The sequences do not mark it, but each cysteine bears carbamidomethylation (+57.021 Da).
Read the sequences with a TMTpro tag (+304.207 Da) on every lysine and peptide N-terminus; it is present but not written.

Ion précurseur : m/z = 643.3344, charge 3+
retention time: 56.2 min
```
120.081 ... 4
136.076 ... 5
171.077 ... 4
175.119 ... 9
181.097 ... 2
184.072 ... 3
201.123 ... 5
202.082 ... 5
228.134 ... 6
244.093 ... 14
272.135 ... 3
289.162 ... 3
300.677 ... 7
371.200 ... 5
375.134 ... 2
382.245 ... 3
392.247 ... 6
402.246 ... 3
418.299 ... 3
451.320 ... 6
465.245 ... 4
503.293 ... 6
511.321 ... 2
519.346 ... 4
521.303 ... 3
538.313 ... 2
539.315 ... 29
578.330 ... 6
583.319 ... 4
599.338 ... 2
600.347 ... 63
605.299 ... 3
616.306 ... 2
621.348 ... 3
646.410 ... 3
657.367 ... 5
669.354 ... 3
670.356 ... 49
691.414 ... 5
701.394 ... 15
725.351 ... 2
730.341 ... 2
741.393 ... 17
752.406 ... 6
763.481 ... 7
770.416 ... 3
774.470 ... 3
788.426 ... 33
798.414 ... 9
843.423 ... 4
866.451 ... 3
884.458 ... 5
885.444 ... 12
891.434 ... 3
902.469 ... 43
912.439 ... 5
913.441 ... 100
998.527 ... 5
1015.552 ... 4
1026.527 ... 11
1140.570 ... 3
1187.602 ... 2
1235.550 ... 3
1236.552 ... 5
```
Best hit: SFMAGDINSTPTLNR - 0.99
Calculated mass: 1926.9794 Da
Error: +1.0 ppm
Intensity explained: 80%
Cleavages seen: 14 of 14
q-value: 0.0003
Protein match: Adhesion G protein-coupled receptor L1 (Adgrl1, Q80TR1)
Protein positions: 1158-1172
Taxon: Mus musculus
Observed mass: 1926.981 Da
Order taken from the database: none
Assignments: 120.081: imm F, 175.119: y1, 184.072: internal-NS-H2O, 202.082: internal-NS, 228.134: internal-IN, 244.093: internal-AGD, 272.135: y2-NH3, 289.162: y2, 300.677: y5++, 375.134: internal-MAGD, 392.247: b1, 402.246: y3, 503.293: y4, 511.321: a2, 521.303: b2-H2O, 539.315: b2, 583.319: y5-NH3, 600.347: y5, 670.356: b3, 701.394: y6, 741.393: b4, 770.416: y7-H2O, 788.426: y7, 798.414: b5, 884.458: y8-H2O, 885.444: y8-NH3, 902.469: y8, 913.441: b6, 998.527: y9-NH3, 1015.552: y9, 1026.527: b7, 1140.570: b8, 1187.602: y11

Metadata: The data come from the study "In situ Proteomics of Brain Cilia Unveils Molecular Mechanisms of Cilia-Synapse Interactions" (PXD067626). The sample was obtained from Mus musculus. Conditions of this sample: extract: streptavidin-enriched biotinylated proteins; fraction: fraction 7. enzyme=trypsin. Fragmentation | HCD.